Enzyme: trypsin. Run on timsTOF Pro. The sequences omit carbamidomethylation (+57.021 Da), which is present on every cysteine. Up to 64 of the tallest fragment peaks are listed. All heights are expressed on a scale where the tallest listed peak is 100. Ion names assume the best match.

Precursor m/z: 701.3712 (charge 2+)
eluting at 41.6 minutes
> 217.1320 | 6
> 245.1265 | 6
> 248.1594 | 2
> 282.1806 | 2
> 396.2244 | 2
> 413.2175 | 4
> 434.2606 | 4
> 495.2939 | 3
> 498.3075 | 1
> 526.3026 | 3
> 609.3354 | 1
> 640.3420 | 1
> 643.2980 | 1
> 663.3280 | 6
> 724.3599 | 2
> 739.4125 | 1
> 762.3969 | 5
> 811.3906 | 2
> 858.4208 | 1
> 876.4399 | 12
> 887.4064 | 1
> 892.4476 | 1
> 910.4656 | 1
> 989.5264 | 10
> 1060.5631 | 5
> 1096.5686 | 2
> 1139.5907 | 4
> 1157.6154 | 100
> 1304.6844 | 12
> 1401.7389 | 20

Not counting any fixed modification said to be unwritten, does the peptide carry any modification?
The answer is no.

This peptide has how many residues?
13 residues in total.

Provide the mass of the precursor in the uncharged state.
Multiplying (m/z − 1.00728) by 2 gives a neutral mass of 1400.728 Da.

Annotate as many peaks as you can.
y2 +TK = 248.1594, y4 +SV = 434.2606, y6 +ND = 663.3280, y7 +V = 762.3969, y8 +N = 876.4399, y9 +I = 989.5264, y10 +A = 1060.5631, y11 +P = 1157.6154, y12 +F = 1304.6844, b2 +PF = 245.1265, b4 +PA = 413.2175, b5 +I = 526.3026, b6 +N = 640.3420, b7 +V = 739.4125, y8-H2O = 858.4208, y11-H2O = 1139.5907, a2 = 217.1320, a5 = 498.3075, prec = 1401.7389, internal PAI = 282.1806, internal PAIN = 396.2244, internal PAINV = 495.2939, internal PAINVN = 609.3354

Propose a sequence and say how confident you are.
PFPAINVNDSVTK - very strong

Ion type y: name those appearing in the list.
y2, y4, y6, y7, y8, y9, y10, y11 and y12.

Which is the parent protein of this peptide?
Adenosylhomocysteinase (ahcY, Q9ABH0), residues 207 to 219.

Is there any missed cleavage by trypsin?
Zero.